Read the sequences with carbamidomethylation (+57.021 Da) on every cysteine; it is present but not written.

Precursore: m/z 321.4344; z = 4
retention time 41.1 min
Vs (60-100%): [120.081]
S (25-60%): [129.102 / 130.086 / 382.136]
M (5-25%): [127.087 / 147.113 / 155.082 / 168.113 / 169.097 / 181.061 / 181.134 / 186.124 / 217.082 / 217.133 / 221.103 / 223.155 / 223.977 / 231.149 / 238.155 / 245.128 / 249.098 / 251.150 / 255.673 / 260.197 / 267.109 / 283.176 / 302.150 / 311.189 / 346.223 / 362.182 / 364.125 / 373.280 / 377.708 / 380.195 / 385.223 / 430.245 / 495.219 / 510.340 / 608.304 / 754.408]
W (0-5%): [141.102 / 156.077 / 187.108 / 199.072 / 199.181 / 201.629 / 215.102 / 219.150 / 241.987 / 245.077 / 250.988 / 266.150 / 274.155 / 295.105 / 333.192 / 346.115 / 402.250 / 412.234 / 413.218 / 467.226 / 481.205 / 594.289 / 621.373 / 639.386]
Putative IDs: {"KGPFVDEHLLK": "99%"}
Formula: C60H95N15O16
Cleavages seen: 9 of 10
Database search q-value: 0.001
Protein match: Small ribosomal subunit protein uS19 (rpsS, P9WH45)
Residues: 7-17
Protein's organism: Mycobacterium tuberculosis
Ions assigned:
147.113 y1
260.197 y2
373.280 y3
510.340 y4
255.673 y4(2+)
639.386 y5
754.408 y6
377.708 y6(2+)
186.124 b2
283.176 b3
430.245 b4
129.102 y1-H2O
130.086 y1-NH3
621.373 y5-H2O
311.189 y5-H2O(2+)
168.113 b2-H2O
169.097 b2-NH3
266.150 b3-NH3
412.234 b4-H2O
413.218 b4-NH3
402.250 a4
127.087 int GP-CO
155.082 int GP
187.108 int VD-CO
215.102 int VD
217.082 int DE-CO
217.133 int PF-CO
223.155 int HL-CO
245.077 int DE
245.128 int PF
249.098 int EH-H2O
251.150 int HL
267.109 int EH
302.150 int GPF
362.182 int EHL-H2O
364.125 int DEH-H2O
380.195 int EHL
382.136 int DEH
481.205 int VDEH
495.219 int DEHL
120.081 Imm-F

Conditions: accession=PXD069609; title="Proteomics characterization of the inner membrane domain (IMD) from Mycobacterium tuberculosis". The analysed material came from Mycobacterium tuberculosis TBR27. Membrane domains of Mycobacterium tuberculosis were separated by sucrose density gradient into the inner membrane domain (IMD) and the conventional plasma membrane-cell wall fraction (PM-CW). Proteomes were compared in biological triplicates. A separate IP experiment used PyrD-HA to purify IMD vesicles, with wild-type as negative control. Experimental condition: material: inner membrane domain fraction; medium: Middlebrook 7H9 with OADC. Proteins were subjected to digestion with trypsin. Spectra from Q Exactive.